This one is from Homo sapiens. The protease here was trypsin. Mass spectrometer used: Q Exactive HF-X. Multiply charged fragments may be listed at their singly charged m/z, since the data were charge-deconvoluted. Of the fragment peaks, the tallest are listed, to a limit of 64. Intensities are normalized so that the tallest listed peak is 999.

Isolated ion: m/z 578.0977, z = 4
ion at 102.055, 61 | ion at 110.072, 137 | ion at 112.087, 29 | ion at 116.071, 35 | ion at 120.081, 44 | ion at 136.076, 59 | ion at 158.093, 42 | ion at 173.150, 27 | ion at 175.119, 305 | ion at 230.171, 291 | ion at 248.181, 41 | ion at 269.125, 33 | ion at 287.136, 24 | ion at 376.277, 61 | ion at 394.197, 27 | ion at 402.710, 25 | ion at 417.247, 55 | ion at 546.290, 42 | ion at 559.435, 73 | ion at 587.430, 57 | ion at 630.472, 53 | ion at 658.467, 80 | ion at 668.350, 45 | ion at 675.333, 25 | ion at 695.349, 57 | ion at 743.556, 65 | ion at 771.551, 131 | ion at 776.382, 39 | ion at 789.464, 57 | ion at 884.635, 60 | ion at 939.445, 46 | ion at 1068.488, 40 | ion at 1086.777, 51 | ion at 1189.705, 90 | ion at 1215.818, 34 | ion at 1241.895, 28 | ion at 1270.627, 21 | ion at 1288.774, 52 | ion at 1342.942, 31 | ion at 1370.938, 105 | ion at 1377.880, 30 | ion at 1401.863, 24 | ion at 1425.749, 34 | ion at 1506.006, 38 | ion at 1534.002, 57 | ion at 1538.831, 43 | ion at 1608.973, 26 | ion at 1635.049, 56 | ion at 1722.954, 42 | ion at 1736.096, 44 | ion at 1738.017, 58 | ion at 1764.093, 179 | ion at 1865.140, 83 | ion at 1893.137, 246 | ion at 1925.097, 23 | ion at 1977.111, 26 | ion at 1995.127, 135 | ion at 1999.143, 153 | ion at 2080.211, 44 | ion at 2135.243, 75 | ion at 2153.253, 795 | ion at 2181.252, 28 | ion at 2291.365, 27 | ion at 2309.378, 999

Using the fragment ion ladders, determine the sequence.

The neutral mass is 2308.362 Da for the 4+ precursor at m/z 578.0977.

y-ion series, C-terminus onward, starting at 19.018 (water plus a proton):
y1 175.119: +156.101 = R
y3 417.247: +242.128 = a gap consistent with E + L/I
y4 546.290: +129.043 = E
y5 675.333: +129.043 = E
y6 776.382: +101.049 = T
y7 939.445: +163.063 = Y
y8 1068.488: +129.043 = E
y9 1425.749: +357.261 = K(+229.16)
y10 1538.831: +113.082 = L/I
y12 1722.954: +184.123 = a gap consistent with A + L/I
Step from the last y ion to MH+: 586.41 = K(+229.16) with the terminal +229.16

b series, read from the N-terminus, beginning at a proton (1.007):
b1 587.430: +586.423 = K(+229.16) with the terminal +229.16
b2 658.467: +71.037 = A
b3 771.551: +113.084 = L/I
b4 884.635: +113.084 = L/I
b5 1241.895: +357.260 = K(+229.16)
b6 1370.938: +129.043 = E
b7 1534.002: +163.064 = Y
b8 1635.049: +101.047 = T
b9 1764.093: +129.044 = E
b10 1893.137: +129.044 = E
Subtract the last b ion from the whole peptide (MH+, less water): 398.22 = unidentified residues

What the steps support is (+229.16)-K(+229.16)ALLK(+229.16)EYTEE<242.128>R; they leave the rest open. I and L are not distinguished.

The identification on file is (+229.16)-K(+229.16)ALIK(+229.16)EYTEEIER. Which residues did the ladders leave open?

Gap 242.128 -> IE (242.127)
Its calculated mass is 2308.361 Da, and the precursor gives 2308.362.

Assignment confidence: very high, 99%
Fragment ions: [(102.06, "imm E"), (112.09, "imm R-NH3"), (136.08, "imm Y"), (158.09, "y1-NH3"), (175.12, "y1"), (230.17, "whole tag"), (287.14, "y2-NH3"), (417.25, "y3"), (546.29, "y4"), (559.44, "a1"), (587.43, "b1"), (630.47, "a2"), (658.47, "b2"), (675.33, "y5"), (743.56, "a3"), (771.55, "b3"), (776.38, "y6"), (884.64, "b4"), (939.45, "y7"), (1068.49, "y8"), (1241.90, "b5"), (1342.94, "a6"), (1370.94, "b6"), (1425.75, "y9"), (1506.01, "a7"), (1534.00, "b7"), (1538.83, "y10"), (1635.05, "b8"), (1722.95, "y12"), (1736.10, "a9"), (1764.09, "b9"), (1865.14, "a10"), (1893.14, "b10"), (2309.38, "p")]